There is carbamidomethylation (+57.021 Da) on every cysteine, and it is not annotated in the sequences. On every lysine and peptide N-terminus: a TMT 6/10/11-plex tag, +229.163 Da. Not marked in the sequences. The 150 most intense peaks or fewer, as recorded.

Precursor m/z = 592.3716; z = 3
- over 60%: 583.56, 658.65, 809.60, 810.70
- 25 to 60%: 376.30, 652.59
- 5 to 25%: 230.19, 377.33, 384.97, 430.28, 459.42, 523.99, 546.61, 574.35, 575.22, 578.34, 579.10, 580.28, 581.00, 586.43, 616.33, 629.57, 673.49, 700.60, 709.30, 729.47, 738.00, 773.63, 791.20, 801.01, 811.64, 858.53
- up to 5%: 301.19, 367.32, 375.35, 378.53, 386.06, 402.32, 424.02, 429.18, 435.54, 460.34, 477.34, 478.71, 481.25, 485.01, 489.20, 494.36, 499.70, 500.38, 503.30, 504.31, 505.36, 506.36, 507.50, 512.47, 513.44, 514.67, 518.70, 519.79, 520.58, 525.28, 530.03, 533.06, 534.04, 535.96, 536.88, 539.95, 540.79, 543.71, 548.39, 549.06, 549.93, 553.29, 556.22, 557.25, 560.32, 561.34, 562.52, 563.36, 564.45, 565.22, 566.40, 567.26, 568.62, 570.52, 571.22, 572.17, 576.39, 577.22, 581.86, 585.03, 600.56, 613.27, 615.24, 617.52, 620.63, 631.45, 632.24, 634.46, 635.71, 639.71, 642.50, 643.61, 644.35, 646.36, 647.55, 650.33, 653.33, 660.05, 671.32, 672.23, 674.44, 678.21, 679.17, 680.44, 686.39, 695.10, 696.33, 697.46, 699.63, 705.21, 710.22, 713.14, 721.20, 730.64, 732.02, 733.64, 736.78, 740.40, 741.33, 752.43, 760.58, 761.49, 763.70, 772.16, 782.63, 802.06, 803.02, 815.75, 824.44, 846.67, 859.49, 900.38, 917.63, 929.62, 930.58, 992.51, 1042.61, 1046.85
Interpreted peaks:
y(1) +K 376.30
y(2) +K 733.64
y(3) +I 846.67
y(4)^2 +A 459.42
y(5) +E 1046.85
y(5)^2 523.99
y(7)^2 +WI 673.49
y(8)^2 +E 738.00
b(1) +A 301.19
b(2) +E 430.28
b(3) +W 616.33
b(4) +I 729.47
b(5) +E 858.53
b(6) +A 929.62
b(8)^2 +IK 700.60
a(2) 402.32
parent-H2O^3 586.43
y(1) M+1 377.33
b(3) M+1 617.52
b(4) M+1 730.64
b(5) M+1 859.49
b(6) M+1 930.58
What it could be:
  AEWIEAIKK, 99%
Elemental formula: C75[13C]12H142N15[15N]3O20
Mass error: -1.8 ppm
Bond coverage: 8 of 8
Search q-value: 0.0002
From protein: Pleckstrin-2 (PLEK2, Q9NYT0)
Taxon: Homo sapiens
Neutral mass: 1774.093 Da
Stretches of unproven order: none

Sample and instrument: Source organism: Homo sapiens. Proteins were digested with trypsin. Run on Orbitrap Fusion Lumos, fragmented with CID. Low-resolution MS/MS; allow 0.5 m/z on fragment masses.